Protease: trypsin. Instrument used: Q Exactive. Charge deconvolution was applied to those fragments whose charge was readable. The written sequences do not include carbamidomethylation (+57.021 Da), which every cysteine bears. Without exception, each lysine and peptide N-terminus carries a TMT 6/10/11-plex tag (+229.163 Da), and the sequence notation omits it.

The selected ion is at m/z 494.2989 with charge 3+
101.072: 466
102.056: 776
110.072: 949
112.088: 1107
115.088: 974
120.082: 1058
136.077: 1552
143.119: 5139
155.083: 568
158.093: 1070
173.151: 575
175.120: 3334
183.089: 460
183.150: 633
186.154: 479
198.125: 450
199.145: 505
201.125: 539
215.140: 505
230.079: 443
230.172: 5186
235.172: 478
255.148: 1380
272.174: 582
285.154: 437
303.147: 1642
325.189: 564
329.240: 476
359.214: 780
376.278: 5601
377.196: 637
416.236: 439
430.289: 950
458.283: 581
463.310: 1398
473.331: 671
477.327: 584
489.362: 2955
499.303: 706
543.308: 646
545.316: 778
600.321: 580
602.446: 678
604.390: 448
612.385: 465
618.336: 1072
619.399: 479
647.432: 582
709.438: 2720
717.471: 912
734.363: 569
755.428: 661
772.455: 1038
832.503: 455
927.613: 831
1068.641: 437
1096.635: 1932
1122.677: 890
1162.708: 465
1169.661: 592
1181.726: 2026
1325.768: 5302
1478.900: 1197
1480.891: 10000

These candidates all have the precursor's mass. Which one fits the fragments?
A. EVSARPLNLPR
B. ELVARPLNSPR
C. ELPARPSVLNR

EVSARPLNLPR, option A. The number of matched b and y ions is 11 for A, 4 for B and 3 for C.

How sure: 99%
Annotation:
y(1) +R: 175.120
y(2) +P: 272.174
y(4) +NL: 499.303
y(5) +L: 612.385
y(6) +P: 709.438
y(10): 1122.677
b(1) +E: 359.214
b(2) +V: 458.283
b(3) +S: 545.316
b(5) +AR: 772.455
b(8) +PLN: 1096.635
y(1)-NH3: 158.093
y(2)-NH3: 255.148
b(5)-NH3: 755.428
a(2): 430.289
a(8): 1068.641
precursor: 1480.891
internal-PLN: 325.189
immonium E: 102.056
immonium R-NH3: 112.088
tag ion: 230.172